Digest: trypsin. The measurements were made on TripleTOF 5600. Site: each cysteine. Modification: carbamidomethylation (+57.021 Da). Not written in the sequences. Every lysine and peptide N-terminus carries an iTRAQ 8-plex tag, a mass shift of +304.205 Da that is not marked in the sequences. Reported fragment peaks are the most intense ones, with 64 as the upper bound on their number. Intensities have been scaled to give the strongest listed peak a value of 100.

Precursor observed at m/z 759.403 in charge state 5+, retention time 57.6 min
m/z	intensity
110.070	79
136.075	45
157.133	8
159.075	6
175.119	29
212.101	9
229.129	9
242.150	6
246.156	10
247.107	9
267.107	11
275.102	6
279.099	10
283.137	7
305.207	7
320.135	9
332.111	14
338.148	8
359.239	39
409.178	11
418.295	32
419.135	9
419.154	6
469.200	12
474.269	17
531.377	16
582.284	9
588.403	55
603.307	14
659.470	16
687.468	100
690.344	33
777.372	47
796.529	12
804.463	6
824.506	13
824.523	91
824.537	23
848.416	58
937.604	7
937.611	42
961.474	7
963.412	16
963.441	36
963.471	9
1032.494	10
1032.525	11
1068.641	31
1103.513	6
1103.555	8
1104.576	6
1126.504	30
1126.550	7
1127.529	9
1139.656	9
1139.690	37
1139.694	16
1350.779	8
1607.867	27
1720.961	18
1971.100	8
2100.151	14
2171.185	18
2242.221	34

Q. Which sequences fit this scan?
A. ILGVHIMAPNAGELIHEAAIALQYDASSEDIAR (99%)

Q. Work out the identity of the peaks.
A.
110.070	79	immonium H
136.075	45	immonium Y
157.133	8	unknown
159.075	6	AS internal
175.119	29	y1+
212.101	9	PN internal
229.129	9	y2-NH3+
242.150	6	LQ internal
246.156	10	y2+
247.107	9	unknown
267.107	11	HE internal
275.102	6	unknown
279.099	10	YD internal
283.137	7	unknown
305.207	7	unknown
320.135	9	HEA-H2O internal
332.111	14	SED internal
338.148	8	HEA internal
359.239	39	y3+
409.178	11	unknown
418.295	32	b1+
419.135	9	unknown
419.154	6	unknown
469.200	12	PNAGE internal
474.269	17	y4+
531.377	16	b2+
582.284	9	PNAGEL internal
588.403	55	b3+
603.307	14	y5+
659.470	16	a4+
687.468	100	b4+
690.344	33	y6+
777.372	47	y7+
796.529	12	a5+
804.463	6	b13++
824.506	13	unknown
824.523	91	b5+
824.537	23	unknown
848.416	58	y8+
937.604	7	unknown
937.611	42	b6+
961.474	7	unknown
963.412	16	unknown
963.441	36	y9+
963.471	9	unknown
1032.494	10	unknown
1032.525	11	unknown
1068.641	31	b7+
1103.513	6	unknown
1103.555	8	unknown
1104.576	6	unknown
1126.504	30	y10+
1126.550	7	unknown
1127.529	9	unknown
1139.656	9	unknown
1139.690	37	b8+
1139.694	16	unknown
1350.779	8	b10+
1607.867	27	b13+
1720.961	18	b14+
1971.100	8	b16+
2100.151	14	b17+
2171.185	18	b18+
2242.221	34	b19+